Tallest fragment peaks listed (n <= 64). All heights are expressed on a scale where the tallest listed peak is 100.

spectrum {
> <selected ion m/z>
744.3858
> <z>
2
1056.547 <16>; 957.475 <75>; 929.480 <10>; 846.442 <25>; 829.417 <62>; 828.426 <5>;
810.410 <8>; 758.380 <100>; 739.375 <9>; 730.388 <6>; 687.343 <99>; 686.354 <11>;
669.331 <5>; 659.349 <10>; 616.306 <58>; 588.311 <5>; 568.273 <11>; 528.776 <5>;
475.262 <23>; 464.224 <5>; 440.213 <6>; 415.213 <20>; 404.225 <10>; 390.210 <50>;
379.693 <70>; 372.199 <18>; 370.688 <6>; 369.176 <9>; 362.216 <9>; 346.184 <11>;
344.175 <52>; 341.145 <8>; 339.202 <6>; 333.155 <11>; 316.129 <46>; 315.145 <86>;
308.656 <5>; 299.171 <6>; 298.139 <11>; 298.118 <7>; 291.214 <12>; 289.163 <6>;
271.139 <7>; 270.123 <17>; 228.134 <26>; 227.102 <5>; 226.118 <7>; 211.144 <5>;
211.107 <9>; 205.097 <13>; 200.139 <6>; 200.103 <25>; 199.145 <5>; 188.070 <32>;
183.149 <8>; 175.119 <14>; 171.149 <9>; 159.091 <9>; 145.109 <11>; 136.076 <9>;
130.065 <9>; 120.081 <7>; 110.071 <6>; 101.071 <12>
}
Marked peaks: 101.07 is Q immonium, 145.11 is whole tag, 159.09 is W immonium, 171.15 is int VV-CO, 199.15 is int VV, 200.10 is int AQ, 200.14 is int QV-CO, 205.10 is y1, 227.10 is int PE, 228.13 is int QV, 271.14 is int AAQ, 289.16 is b2, 298.14 is int PEA, 299.17 is int AQV, 315.15 is y2-H2O, 316.13 is y2-NH3, 333.16 is y2, 362.22 is a3, 369.18 is int PEAA, 372.20 is b3-H2O, 390.21 is b3, 440.21 is int PEAAA, 568.27 is int PEAAAQ, 588.31 is a5, 616.31 is b5, 659.35 is y5, 669.33 is b6-H2O, 687.34 is b6, 730.39 is y6, 758.38 is b7, 829.42 is b8, 929.48 is a9, 957.48 is b9, 1056.55 is b10
Proposed peptide: (+144.10)-GSTPEAAAQVVQW
Confidence: confident
Molecular formula: C63[13C]3H102N17[15N]O21; Monoisotopic mass: 1486.7538 Da; Share of listed intensity explained: 67%; Bond coverage: 10 of 12; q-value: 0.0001; Source protein: Elongation factor 1-gamma (Eef1g, Q9D8N0); Location: 86-98; Stretches of unproven order: G1-S2, P4-E5

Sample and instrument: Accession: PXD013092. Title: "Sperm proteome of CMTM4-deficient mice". In terms of species, the sample is from Mus musculus. Digestion protease: trypsin. Spectra were acquired on Q Exactive.